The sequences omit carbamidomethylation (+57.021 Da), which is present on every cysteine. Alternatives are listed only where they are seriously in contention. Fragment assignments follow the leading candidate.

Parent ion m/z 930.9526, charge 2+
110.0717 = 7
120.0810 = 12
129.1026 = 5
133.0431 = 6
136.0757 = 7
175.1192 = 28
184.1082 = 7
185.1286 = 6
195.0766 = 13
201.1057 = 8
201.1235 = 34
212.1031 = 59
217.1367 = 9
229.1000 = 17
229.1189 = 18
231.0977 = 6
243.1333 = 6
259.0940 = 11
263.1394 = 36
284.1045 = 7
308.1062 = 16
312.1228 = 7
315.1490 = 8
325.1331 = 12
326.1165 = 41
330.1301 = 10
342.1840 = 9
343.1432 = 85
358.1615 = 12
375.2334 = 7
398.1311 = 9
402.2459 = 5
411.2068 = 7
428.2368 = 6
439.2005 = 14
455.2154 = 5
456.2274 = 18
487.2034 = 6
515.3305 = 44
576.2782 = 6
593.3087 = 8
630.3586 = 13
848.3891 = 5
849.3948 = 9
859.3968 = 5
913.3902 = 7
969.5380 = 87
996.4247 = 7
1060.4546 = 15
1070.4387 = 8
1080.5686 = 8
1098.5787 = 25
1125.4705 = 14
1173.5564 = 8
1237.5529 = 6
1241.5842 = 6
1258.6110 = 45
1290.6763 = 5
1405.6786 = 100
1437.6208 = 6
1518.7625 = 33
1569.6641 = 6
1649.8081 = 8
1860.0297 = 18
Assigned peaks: 1405.6786 y11, 969.5380 y8, 343.1432 b3, 212.1031 b2, 1258.6110 y10, 515.3305 y4, 326.1165 b3-NH3, 201.1235 int(DL-CO), 1518.7625 y12, 175.1192 y1, 1098.5787 y9, 229.1189 int(DL), 456.2274 b4, 229.1000 int(PM), 308.1062 int(FC), 439.2005 b4-NH3, 195.0766 b2-NH3, 630.3586 y5, 120.0810 imm F, 325.1331 b3-H2O, 358.1615 int(LED), 342.1840 int(PMI), 1080.5686 y9-H2O, 201.1057 int(PM-CO), 1649.8081 y13, 315.1490 a3, 184.1082 a2, 133.0431 imm C(cam), 428.2368 y7-NH3^2+, 1241.5842 y10-NH3, 243.1333 int(LE), 455.2154 int(PLED), 402.2459 y3
Potential peptides: {"NPMIFCEPLEDLQVR": "99%"}
Molecular formula: C81H129N21O25S2
Calculated monoisotopic mass: 1859.8910 Da
Error: -0.2 ppm
Bond coverage: 10 of 14
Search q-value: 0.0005
Source protein: Transcription termination factor 3, mitochondrial (LOC118273687, A0A2H1WCE3)
Residues: 135-149
Precursor neutral mass: 1859.891 Da
Stretches of unproven order: N1-P2, P8-E10, Q13-V14

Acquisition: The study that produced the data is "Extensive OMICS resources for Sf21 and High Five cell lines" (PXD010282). The study covers Spodoptera frugiperda and Trichoplusia ni. Recorded for this sample: strain: Sf21; material: cells; extract: tryptic peptides, high pH reversed-phase prefractionated; method: MaxQuant Andromeda peak list, HCD FTMS. Peptides were generated by digestion with trypsin. The software merged each recognised isotope cluster into one peak at charge 1.